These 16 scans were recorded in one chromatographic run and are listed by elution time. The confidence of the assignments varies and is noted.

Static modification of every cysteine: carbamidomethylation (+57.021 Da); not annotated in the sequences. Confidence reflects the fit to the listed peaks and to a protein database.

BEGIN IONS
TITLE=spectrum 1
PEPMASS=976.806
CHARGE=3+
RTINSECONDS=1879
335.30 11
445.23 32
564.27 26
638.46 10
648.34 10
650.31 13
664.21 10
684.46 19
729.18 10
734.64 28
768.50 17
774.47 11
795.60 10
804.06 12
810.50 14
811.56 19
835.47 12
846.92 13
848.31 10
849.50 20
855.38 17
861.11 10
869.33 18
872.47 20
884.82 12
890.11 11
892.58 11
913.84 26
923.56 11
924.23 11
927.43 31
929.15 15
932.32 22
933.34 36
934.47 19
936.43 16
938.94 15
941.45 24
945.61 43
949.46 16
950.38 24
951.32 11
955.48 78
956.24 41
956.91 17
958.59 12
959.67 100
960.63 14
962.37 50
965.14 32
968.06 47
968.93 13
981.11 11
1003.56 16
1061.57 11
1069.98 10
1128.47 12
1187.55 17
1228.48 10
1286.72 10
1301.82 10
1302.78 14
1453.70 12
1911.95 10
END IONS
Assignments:
y7 811.56
b15++ 869.33
b16++ +Q 933.34
Likeliest peptide: AAWRIFAPLCHEVADQHDLHAEEGR - less likely

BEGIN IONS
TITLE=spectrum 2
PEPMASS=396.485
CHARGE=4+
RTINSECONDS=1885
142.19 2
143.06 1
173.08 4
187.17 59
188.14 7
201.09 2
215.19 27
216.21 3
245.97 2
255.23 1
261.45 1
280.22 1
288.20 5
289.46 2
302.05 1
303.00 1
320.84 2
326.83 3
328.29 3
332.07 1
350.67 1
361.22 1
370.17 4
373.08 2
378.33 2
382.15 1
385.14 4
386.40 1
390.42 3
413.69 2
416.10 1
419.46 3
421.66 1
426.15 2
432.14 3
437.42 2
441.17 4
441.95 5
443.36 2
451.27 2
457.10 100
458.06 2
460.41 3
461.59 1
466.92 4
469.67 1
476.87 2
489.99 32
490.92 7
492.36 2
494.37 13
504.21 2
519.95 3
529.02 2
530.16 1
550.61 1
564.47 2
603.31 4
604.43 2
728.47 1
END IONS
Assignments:
y2 +LR 288.20
y3 +P 385.14
y9++ 460.41
y13+++ 457.10
b2 +TI 215.19
b3 +L 328.29
a2 187.17
Likeliest peptide: TILQAHGVGLAHPLR - highly likely
Mods: none
Bonds covered: 5 of 14

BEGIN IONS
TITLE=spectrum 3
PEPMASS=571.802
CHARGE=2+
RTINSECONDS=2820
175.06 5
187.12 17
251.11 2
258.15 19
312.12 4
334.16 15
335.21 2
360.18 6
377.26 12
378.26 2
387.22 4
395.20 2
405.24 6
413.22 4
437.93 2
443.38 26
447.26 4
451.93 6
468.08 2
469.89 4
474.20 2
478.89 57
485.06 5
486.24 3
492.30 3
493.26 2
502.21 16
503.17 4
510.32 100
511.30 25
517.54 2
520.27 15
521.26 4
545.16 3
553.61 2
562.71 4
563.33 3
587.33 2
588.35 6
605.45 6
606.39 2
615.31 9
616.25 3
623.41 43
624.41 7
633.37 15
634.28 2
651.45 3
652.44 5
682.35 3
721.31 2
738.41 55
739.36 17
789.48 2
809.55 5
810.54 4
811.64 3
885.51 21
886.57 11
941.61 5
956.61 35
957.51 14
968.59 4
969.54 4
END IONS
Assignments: nothing assigned
Likeliest peptide: unidentified

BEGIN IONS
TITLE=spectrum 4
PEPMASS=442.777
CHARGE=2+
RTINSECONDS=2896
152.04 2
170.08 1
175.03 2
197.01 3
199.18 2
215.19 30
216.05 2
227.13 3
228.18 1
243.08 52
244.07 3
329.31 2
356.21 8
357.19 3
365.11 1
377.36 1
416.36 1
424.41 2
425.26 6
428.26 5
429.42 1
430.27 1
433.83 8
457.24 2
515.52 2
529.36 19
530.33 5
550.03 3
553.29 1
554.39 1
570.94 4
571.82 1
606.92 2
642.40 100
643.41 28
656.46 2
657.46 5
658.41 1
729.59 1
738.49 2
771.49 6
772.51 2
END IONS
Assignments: nothing assigned
Likeliest peptide: unassigned

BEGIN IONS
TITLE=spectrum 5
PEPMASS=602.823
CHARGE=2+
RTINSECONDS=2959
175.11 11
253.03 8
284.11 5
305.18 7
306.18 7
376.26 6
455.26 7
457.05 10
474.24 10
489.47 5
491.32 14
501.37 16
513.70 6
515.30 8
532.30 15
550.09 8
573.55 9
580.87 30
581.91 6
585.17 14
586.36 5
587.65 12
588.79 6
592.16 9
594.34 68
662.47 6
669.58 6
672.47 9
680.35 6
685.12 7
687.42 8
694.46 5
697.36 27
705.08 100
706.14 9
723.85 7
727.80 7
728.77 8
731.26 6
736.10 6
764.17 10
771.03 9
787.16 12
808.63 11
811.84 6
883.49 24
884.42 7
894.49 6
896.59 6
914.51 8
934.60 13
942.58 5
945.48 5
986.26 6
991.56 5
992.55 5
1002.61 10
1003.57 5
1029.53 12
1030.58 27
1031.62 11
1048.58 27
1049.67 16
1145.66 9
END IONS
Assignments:
y1 +R 175.11
y7 991.56
y8 +G 1048.58
b4 501.37
b6 +PV 697.36
b7 +W 883.49
b8 +F 1030.58
y2-NH3 305.18
y3-NH3 491.32
y5-NH3 687.42
b6-NH3 680.35
b7 isotope 884.42
b8 isotope 1031.62
y8 isotope 1049.67
Likeliest peptide: RGWTPVWFR - highly likely
Mods: none
Bonds covered: 6 of 8

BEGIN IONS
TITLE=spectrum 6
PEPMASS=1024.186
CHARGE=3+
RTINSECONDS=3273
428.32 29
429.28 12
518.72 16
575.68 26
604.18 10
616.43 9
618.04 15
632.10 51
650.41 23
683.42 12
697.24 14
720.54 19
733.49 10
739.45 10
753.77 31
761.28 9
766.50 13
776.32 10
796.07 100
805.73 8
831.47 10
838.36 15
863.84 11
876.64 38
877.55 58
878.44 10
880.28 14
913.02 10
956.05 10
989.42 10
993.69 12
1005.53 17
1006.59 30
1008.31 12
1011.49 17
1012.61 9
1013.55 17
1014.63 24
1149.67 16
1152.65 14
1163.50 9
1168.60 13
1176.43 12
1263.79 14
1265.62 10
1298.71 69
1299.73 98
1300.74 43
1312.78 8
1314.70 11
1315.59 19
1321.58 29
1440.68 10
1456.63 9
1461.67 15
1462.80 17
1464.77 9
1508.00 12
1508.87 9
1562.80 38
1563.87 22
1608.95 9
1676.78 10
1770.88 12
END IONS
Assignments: nothing assigned
Likeliest peptide: no peptide assigned

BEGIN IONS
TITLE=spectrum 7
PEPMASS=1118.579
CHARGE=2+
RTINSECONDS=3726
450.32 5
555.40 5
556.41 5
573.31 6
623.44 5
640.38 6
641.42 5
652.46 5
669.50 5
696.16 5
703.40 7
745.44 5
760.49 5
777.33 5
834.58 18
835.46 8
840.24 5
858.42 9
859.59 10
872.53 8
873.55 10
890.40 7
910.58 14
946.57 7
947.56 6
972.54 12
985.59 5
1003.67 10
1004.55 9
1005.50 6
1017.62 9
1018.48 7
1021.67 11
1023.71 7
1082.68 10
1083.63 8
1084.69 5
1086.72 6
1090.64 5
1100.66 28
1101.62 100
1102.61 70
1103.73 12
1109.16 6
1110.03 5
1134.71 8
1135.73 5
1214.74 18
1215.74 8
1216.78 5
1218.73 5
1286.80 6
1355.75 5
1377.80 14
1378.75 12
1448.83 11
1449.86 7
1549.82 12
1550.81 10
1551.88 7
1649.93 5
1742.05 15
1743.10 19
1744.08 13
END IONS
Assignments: nothing assigned
Likeliest peptide: unidentified

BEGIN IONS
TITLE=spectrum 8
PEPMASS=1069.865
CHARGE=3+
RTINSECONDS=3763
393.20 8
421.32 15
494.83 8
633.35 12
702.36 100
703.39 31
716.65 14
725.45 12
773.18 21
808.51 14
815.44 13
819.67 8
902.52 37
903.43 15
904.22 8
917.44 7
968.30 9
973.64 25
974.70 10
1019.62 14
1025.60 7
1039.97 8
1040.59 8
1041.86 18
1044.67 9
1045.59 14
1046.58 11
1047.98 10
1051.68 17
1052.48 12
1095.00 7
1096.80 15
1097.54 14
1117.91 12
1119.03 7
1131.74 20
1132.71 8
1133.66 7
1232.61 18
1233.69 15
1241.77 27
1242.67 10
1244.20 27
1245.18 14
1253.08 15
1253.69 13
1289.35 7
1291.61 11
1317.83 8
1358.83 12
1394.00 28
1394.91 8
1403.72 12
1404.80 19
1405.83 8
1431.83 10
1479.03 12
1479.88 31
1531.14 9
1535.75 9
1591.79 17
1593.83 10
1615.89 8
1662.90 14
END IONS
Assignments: nothing assigned
Likeliest peptide: unassigned

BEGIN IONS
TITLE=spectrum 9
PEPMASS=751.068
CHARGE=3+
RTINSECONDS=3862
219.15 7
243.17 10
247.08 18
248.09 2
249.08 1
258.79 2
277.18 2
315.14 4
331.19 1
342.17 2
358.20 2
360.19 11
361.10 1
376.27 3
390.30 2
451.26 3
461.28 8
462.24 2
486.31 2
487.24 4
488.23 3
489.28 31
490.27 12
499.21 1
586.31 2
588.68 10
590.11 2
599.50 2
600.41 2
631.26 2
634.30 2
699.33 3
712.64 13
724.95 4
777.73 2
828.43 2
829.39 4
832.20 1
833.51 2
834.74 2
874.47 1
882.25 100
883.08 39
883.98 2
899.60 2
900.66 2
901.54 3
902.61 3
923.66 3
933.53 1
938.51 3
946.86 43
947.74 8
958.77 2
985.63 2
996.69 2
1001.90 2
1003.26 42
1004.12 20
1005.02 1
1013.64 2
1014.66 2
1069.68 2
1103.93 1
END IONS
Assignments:
y8 902.61
y13++ 712.64
y16++ +PLE 882.25
y16+++ 588.68
y17++ +E 946.86
y18++ +I 1003.26
b2 +FV 247.08
b3 +I 360.19
b4 +E 489.28
b6 +PL 699.33
b3-H2O 342.17
a2 219.15
a4 461.28
b3 isotope 361.10
b4 isotope 490.27
Likeliest peptide: FVIEPLEPGFGYTVGNSLRR - highly likely
Mods: none
Bonds covered: 6 of 19

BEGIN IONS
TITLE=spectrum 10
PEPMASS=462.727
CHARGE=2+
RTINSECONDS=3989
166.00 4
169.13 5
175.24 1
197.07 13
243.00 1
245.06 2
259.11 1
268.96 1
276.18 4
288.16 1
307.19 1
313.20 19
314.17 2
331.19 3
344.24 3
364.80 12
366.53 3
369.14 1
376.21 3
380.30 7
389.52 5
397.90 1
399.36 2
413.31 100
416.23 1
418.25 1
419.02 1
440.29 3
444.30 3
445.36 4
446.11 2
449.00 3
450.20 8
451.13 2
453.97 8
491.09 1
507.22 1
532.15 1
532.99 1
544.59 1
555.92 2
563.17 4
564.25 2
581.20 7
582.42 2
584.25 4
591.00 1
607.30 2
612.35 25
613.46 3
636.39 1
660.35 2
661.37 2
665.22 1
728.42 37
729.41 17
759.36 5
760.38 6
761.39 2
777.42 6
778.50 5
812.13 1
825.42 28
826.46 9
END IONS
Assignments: nothing assigned
Likeliest peptide: no reliable match

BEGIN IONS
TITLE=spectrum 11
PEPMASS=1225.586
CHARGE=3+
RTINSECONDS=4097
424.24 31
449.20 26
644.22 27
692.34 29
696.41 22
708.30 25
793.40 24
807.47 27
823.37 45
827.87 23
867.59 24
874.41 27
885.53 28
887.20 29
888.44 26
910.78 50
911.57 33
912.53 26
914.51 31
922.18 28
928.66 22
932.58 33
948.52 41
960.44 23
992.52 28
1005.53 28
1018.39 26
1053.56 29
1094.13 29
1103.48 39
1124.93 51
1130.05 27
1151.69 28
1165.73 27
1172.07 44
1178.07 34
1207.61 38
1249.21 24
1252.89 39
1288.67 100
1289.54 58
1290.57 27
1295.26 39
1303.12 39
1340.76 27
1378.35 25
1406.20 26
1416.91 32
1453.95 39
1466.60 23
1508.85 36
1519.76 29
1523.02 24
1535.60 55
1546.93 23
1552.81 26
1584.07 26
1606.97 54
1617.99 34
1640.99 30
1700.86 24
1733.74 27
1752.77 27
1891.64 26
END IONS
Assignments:
y10 932.58
y15++ 696.41
y28+++ 887.20
y32++ 1508.85
b15++ 708.30
b16 +M 1546.93
b17 +A 1617.99
b9 or y19++ 874.41
Likeliest peptide: ADVQSASQSAARTAAMAHSSGQAVTAGTEAGSAELAGTR - more likely than not

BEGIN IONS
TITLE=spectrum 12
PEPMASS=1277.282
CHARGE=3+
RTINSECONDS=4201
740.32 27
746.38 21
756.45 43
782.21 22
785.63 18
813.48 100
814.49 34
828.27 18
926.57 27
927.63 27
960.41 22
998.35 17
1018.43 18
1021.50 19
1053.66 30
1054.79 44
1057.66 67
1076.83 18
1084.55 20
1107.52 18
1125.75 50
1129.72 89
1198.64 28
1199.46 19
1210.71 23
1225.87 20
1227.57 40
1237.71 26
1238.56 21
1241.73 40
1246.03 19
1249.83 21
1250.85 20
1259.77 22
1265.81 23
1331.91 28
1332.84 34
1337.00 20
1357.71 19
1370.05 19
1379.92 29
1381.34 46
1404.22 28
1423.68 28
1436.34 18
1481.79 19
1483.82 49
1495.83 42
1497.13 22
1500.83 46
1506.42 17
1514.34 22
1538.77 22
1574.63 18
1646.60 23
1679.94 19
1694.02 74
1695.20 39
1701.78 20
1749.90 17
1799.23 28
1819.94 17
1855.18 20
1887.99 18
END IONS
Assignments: nothing assigned
Likeliest peptide: none found

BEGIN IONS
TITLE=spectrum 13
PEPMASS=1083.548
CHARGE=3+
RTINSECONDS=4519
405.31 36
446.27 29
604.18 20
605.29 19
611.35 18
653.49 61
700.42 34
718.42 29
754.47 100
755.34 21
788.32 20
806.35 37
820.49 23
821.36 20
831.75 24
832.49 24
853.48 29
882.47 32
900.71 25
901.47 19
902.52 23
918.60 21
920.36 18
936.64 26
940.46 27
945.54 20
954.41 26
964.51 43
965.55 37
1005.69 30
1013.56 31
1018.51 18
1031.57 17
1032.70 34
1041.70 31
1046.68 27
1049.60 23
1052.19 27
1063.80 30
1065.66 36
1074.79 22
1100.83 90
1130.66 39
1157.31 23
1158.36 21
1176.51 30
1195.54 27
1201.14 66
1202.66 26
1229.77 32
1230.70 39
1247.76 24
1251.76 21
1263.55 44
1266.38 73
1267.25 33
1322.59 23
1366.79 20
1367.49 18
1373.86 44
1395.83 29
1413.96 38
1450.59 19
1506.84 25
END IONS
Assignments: nothing assigned
Likeliest peptide: no confident match

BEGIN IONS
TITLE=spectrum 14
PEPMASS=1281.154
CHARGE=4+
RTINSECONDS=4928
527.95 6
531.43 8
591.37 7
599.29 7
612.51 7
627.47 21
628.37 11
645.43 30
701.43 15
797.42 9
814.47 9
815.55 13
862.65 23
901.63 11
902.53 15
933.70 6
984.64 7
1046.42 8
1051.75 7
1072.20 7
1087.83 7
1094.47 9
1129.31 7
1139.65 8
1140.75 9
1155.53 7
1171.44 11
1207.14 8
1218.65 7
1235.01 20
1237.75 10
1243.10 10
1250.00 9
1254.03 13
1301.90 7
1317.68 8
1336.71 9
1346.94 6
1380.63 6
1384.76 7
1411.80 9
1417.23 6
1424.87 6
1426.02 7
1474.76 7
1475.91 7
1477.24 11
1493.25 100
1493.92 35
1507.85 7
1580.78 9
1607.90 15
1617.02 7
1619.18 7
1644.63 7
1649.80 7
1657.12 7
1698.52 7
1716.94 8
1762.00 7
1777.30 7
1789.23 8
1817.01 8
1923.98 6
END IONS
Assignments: nothing assigned
Likeliest peptide: unknown

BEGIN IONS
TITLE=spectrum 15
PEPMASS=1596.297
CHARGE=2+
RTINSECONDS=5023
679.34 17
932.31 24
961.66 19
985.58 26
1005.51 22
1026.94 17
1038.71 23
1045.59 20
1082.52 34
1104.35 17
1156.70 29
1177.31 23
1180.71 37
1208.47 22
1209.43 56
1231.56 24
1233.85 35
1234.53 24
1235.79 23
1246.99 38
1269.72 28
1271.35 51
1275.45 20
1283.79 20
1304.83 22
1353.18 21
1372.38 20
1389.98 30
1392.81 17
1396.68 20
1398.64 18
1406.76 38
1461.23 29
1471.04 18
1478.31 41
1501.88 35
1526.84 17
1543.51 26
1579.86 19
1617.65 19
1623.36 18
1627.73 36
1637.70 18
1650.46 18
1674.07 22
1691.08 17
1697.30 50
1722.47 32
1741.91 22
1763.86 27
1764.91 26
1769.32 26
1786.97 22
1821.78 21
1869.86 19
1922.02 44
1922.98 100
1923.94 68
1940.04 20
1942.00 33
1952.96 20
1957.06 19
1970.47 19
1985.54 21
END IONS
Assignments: nothing assigned
Likeliest peptide: not identified

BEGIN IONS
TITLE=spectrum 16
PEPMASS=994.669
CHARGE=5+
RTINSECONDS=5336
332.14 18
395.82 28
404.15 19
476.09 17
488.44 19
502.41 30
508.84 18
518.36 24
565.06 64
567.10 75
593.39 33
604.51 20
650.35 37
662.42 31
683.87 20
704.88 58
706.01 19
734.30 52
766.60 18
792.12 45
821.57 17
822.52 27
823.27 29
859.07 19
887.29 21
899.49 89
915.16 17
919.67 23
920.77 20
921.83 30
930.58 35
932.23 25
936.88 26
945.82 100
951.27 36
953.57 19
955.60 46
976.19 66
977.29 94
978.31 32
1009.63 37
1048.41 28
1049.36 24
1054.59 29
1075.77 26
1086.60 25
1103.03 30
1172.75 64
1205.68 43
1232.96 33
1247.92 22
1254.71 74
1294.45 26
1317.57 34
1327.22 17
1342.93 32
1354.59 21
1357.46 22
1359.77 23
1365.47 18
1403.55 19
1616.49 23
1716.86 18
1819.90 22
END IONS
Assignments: nothing assigned
Likeliest peptide: unassigned

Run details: Material from Cutibacterium granulosum DSM 20700 was analysed. Digestion enzyme: trypsin. Precursors were fragmented using CID; instrument: Orbitrap Fusion Lumos. Fragment m/z values are accurate only to about 0.5.